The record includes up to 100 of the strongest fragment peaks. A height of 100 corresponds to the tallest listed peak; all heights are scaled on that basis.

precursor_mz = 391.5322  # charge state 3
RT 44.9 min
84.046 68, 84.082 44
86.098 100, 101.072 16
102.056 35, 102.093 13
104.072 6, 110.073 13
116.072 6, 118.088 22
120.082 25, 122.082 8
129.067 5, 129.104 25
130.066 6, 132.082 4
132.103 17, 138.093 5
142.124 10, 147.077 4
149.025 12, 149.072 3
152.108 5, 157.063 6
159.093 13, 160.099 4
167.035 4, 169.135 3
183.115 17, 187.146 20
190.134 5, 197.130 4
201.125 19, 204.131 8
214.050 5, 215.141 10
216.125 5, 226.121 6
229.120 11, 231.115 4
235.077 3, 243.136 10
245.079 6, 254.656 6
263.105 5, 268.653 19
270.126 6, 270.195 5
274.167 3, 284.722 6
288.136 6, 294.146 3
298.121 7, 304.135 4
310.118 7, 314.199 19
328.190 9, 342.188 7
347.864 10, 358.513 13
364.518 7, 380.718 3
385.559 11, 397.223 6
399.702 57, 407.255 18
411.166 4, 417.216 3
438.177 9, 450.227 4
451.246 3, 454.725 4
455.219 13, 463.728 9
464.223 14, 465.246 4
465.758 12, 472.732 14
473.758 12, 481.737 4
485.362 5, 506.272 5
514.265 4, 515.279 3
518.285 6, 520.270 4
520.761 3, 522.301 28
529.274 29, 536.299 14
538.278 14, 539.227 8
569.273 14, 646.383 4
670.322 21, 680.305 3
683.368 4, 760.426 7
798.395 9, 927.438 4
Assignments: 118.088 (y(1)), 270.195 (b(2)), 407.255 (b(3)), 204.131 (b(3)++), 536.299 (b(4)), 268.653 (b(4)++), 683.368 (b(5)), 342.188 (b(5)++), 798.395 (b(6)), 399.702 (b(6)++), 927.438 (b(7)), 464.223 (b(7)++), 229.120 (y(2)-NH3), 518.285 (b(4)-H2O), 455.219 (b(7)-H2O++), 84.046 (immonium E-H2O), 86.098 (immonium L/I), 101.072 (immonium Q), 102.056 (immonium E), 110.073 (immonium H), 120.082 (immonium F)
Ranked matches:
- RLHEFDEQV (99%)
Elemental formula: C51H77N15O17
Matched intensity: 41%
Bonds covered: 7 of 8
Organism: Homo sapiens
Precursor neutral mass: 1171.575 Da
Residues whose order the peaks leave open: R1-L2

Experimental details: Sample: Homo sapiens. Sample details: strain: HAP1; material: cultured cells; extract: HLA class I immunopeptides (W6/32 immunoprecipitation). Peptides analyzed as is, no protease digest. MS2 spectra: HCD, acquired on Q Exactive HF.